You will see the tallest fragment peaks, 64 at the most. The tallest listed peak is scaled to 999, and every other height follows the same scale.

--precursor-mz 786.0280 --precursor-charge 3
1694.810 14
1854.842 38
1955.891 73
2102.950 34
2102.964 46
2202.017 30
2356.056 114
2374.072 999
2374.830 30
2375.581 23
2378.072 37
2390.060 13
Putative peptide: not identified

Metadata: Species of origin: Mus musculus. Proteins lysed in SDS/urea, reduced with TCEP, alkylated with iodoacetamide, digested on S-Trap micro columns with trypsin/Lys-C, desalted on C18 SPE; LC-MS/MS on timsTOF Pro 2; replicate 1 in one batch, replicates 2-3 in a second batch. Digested with trypsin. MS used: timsTOF Pro 2. Fragment m/z values are singly charged equivalents where a charge could be assigned, and as recorded otherwise.